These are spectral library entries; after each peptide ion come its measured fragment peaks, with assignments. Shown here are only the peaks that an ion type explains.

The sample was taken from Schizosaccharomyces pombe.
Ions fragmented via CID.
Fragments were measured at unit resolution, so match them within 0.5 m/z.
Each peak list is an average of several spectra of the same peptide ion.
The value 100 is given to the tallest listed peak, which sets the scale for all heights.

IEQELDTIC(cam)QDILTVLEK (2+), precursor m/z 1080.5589
389.30	17	y3
488.40	6	y4
500.20	3	b4
589.40	16	y5
613.30	6	b5
702.50	13	y6
703.50	4	y6 iso1
728.40	6	b6
811.40	5	b7-H2O
815.60	6	y7
829.40	8	b7
924.40	22	b8-H2O
930.60	10	y8
931.60	4	y8 iso1
942.50	30	b8
943.50	8	b8 iso1
959.60	8	y16^2+
1041.50	4	y9-NH3
1058.60	13	y9
1059.70	8	y9 iso1
1200.70	3	y10-H2O
1201.50	8	y10-NH3
1218.60	100	y10
1219.60	37	y10 iso1
1230.60	4	b10
1331.60	19	y11
1332.70	7	y11 iso1
1345.50	4	b11
1432.70	19	y12
1433.80	9	y12 iso1
1440.50	5	b12-H2O
1458.60	9	b12
1459.60	4	b12 iso1
1529.80	5	y13-H2O
1547.70	24	y13
1548.70	11	y13 iso1
1553.70	7	b13-H2O
1571.70	11	b13
1572.80	6	b13 iso1
1654.70	5	b14-H2O
1660.80	7	y14
1661.80	4	y14 iso1
1672.80	5	b14
1753.70	24	b15-H2O
1754.70	14	b15-H2O iso1
1771.80	19	b15
1772.80	13	b15 iso1
1866.90	4	b16-H2O
1884.80	5	b16
1885.70	4	b16 iso1
Reliability: 99%

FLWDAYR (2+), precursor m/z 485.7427
233.20	20	a2
261.10	17	b2
338.20	3	y2
355.90	4	y5^2+
409.20	5	y3
447.20	4	b3
524.20	16	y4
525.20	2	y4 iso1
562.40	2	b4
710.30	100	y5
711.40	18	y5 iso1
Reliability: 99%